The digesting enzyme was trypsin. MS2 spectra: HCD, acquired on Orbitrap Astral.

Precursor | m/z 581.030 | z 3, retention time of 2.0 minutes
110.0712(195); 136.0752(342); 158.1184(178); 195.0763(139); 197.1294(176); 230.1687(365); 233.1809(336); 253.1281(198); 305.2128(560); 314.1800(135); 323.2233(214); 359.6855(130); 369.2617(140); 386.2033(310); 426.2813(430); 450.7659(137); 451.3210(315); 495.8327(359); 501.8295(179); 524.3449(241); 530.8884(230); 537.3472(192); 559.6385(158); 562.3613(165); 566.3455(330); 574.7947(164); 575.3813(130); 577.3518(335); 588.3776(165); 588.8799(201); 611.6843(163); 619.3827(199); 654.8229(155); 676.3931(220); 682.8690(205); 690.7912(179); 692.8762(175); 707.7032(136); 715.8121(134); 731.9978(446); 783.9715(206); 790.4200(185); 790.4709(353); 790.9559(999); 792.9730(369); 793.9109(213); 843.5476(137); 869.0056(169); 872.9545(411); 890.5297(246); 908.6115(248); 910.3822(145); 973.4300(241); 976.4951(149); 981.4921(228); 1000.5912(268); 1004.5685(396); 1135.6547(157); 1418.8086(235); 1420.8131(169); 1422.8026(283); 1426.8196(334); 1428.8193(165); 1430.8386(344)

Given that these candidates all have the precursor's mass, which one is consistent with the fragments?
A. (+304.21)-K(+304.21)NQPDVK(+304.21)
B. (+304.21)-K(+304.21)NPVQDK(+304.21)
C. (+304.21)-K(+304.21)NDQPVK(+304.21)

B, that is, (+304.21)-K(+304.21)NPVQDK(+304.21).

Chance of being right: 0.98
Labelled peaks:
tag ion 305.21
b1++ 369.26
b2++ 426.28
y1+ 451.32
b4++ 524.34
y2+ 566.35
b5++ 588.38
b5++ iso1 588.88
y3-H2O+ 676.39
y5+ 890.53
y6+ 1004.57